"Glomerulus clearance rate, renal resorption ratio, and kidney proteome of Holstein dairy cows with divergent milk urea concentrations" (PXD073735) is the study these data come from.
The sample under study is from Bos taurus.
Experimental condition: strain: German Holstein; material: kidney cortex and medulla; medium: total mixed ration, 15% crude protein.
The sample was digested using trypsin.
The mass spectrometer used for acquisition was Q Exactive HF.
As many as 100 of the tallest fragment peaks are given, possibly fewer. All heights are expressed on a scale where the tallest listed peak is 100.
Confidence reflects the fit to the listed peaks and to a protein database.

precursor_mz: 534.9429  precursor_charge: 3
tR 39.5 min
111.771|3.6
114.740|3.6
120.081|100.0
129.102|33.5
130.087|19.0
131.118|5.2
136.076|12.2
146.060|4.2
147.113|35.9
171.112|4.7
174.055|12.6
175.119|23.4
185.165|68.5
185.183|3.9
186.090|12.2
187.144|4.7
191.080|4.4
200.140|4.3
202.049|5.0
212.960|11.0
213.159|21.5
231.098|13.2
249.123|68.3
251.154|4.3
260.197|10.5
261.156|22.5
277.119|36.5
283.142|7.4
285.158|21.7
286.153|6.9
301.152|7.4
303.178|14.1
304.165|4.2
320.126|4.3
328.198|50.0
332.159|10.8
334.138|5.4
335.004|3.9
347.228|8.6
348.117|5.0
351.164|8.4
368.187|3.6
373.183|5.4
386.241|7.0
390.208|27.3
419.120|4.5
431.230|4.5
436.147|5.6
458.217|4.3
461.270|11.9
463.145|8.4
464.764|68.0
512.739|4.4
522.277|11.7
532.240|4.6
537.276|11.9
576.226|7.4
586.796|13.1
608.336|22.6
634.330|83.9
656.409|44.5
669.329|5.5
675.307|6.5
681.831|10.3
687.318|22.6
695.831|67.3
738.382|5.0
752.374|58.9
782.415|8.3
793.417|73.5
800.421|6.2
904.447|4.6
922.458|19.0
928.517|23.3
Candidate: VLW[Dioxidation]EDPARQESIK
Confidence: 90%
Calculated mass: 1601.8049 Da
Mass error: +1.2 ppm
Backbone bonds with an ion: 8 of 12
Protein match: Dehydrogenase/reductase SDR family member 4 (DHRS4, Q8SPU8)
Protein positions: 223-235
Taxon: Bos taurus
Labelled peaks: y1-H2O = 129.102 | y1-NH3 = 130.087 | y1 = 147.113 | a2 = 185.165 | b2 = 213.159 | y2 = 260.197 | y3 = 347.228 | b3 = 431.230 | internal W[Dioxidation]ED = 463.145 | y8²⁺ = 464.764 | y9²⁺ = 522.277 | internal LW[Dioxidation]ED = 576.226 | y10²⁺ = 586.796 | internal PARQES = 669.329 | y11-NH3²⁺ = 687.318 | y11²⁺ = 695.831 | y12²⁺ = 752.374 | y8 = 928.517